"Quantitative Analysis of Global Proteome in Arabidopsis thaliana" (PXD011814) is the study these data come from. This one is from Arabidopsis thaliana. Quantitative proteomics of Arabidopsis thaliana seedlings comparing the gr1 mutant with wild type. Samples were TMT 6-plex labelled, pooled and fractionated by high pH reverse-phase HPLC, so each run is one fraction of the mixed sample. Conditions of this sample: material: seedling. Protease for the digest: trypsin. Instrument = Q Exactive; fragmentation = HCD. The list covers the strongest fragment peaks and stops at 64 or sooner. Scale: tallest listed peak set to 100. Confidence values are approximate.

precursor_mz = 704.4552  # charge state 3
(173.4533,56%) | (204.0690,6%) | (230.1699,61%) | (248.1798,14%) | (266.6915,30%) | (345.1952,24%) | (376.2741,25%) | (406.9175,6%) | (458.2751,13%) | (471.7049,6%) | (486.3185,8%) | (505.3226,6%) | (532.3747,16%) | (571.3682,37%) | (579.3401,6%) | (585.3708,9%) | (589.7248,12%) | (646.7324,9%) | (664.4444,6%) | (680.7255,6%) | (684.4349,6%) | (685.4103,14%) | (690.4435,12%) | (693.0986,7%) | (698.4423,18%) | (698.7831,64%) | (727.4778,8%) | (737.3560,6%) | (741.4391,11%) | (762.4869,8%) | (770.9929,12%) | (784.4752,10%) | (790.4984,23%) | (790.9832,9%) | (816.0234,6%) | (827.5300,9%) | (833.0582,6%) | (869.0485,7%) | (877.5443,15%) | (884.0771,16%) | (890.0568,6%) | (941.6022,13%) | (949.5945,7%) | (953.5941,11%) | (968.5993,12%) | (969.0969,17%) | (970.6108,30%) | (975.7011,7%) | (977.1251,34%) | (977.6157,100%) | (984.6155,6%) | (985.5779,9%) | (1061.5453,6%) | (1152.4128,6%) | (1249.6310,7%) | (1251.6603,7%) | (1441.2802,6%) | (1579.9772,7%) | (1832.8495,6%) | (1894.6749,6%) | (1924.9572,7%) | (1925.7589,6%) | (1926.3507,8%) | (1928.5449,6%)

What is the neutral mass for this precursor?
Applying (m/z − 1.00728) × 3 yields 2110.344 Da.

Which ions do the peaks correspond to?
376.2741 y1 | 532.3747 y2 | 266.6915 y2++ | 970.6108 y6 | 664.4444 y7++ | 770.9929 y9++ | 827.5300 y10++ | 884.0771 y11++ | 589.7248 y11+++ | 345.1952 b1 | 458.2751 b2 | 571.3682 b3 | 685.4103 b4 | 784.4752 b5 | 1579.9772 b10 | 790.4984 b10++ | 953.5941 y6-NH3 | 762.4869 y9-NH3++ | 698.4423 precursor-H2O+++ | 698.7831 precursor-NH3+++ | 230.1699 tag ion

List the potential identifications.
[TMT6plex]-DIINVK[TMT6plex]PLIDRK[TMT6plex]
Reliability: high, 99%